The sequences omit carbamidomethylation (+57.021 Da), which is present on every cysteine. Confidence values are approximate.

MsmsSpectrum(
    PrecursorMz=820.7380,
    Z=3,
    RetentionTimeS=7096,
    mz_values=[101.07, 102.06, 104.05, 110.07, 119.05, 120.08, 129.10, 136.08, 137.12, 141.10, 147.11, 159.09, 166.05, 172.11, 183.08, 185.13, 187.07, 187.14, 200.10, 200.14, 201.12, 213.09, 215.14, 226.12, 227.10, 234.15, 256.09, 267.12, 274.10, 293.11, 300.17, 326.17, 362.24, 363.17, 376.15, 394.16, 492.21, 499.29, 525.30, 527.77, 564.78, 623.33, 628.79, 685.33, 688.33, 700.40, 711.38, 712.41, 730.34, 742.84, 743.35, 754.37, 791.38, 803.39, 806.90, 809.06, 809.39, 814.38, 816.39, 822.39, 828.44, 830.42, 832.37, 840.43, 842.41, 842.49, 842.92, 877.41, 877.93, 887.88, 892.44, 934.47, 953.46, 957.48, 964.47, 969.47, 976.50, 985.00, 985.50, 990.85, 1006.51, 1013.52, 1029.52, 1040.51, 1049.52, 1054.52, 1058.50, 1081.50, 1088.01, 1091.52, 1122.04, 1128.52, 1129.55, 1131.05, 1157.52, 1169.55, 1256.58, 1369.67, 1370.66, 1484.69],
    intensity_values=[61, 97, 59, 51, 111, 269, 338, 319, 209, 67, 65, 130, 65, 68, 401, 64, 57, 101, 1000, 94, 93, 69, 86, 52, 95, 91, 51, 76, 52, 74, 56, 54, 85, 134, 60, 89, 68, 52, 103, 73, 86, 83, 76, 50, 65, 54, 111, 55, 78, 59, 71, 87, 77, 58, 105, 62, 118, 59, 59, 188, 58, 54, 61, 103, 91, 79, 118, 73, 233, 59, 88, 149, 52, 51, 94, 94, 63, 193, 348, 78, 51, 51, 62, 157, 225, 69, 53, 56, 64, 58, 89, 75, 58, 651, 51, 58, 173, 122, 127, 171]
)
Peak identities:
- y1, 147.11
- y2, 234.15
- y3, 362.24
- y4, 525.30
- y5, 711.38
- y6, 840.43
- y7, 969.47
- y8, 1040.51
- y9, 1169.55
- y10, 1256.58
- y10^2, 628.79
- y11, 1369.67
- y11^2, 685.33
- y12, 1484.69
- y12^2, 742.84
- y13^2, 806.90
- y14^2, 842.41
- y15^2, 877.93
- y16^2, 934.47
- y17^2, 985.00
- y18^2, 1049.52
- y19^2, 1131.05
- y19^3, 754.37
- b2, 200.10
- b3, 363.17
- b4, 492.21
- b9, 976.50
- y1-H2O, 129.10
- y19-H2O^2, 1122.04
- b2-NH3, 183.08
- b6-H2O, 688.33
- a2, 172.11
- internal IA, 185.13
- internal TI-CO, 187.14
- internal AK, 200.14
- internal IS, 201.12
- internal TI, 215.14
- internal YE, 293.11
- internal YET-H2O, 376.15
- internal YET, 394.16
- Q immonium, 101.07
- E immonium, 102.06
- Y immonium, 136.08
- W immonium, 159.09
- y12^2+i, 743.35
- y14^2+i, 842.92
- y17^2+i, 985.50
Putative peptide: AQYETIAAKN(+0.98)ISEAEEWYKSK - near certain, 99%
Modified residues: deamidation on N10
Elemental formula: C110H166N26O38
Intensity explained: 64%
Backbone bonds with an ion: 19 of 20
From protein: Desmin (DES, P17661)
Residues: 279-299
Measured neutral mass: 2459.192 Da

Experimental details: Taxonomy: Homo sapiens. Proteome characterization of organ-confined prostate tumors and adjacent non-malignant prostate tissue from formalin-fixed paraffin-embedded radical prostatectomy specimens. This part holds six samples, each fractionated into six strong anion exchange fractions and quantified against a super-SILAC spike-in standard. The sample: material: prostate tissue, FFPE radical prostatectomy; extract: whole cell protein extract, FASP digest; method: super-SILAC spike-in, SAX fractionation, Q Exactive. Proteins were cut into peptides with trypsin. Fragmentation | HCD.